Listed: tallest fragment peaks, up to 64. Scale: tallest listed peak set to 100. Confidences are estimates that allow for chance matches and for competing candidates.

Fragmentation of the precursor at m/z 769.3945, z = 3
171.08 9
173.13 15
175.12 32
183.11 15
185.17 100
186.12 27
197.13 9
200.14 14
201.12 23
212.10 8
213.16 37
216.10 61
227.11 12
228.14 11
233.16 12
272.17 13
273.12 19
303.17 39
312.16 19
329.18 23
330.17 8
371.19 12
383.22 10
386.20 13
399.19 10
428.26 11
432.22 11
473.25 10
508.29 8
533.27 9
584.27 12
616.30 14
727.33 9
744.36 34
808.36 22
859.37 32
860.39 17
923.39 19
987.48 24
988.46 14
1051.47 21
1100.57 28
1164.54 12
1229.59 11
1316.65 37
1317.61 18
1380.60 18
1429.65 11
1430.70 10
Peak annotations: 175.12 y1 | 303.17 y2 | 432.22 y3 | 533.27 y4 | 808.36 y6 | 923.39 y7 | 1051.47 y8 | 1164.54 y9 | 213.16 b2 | 428.26 b4 | 616.30 y5-CH4SO | 744.36 y6-CH4SO | 987.48 y8-CH4SO | 1100.57 y9-CH4SO | 988.46 y17-NH3²⁺ | 185.17 a2 | 273.12 internal SGQ | 329.18 internal TNL | 386.20 internal LSGQ
ID: LVTNLSGQLSELKDQM(+15.99)TEQR (99%)
Chemical formula: C95H164N28O36S | Precursor error: +1.4 ppm | Matched intensity: 50% | From protein: Inositol 1,4,5-trisphosphate-gated calcium channel ITPR1 (Itpr1, P11881) | Protein positions: 2707-2726 | Protein's organism: Mus musculus | Neutral mass: 2305.162 Da | Residues the ladder does not order: L1-V2, T3-N4, L5-E11, Q15-M16

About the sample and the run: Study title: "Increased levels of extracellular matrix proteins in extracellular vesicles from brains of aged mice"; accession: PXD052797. The sample analysed here came from Mus musculus. Sample conditions: strain: C57BL/6J; material: brain extracellular vesicles. Protease: trypsin. Which instrument? Q Exactive HF.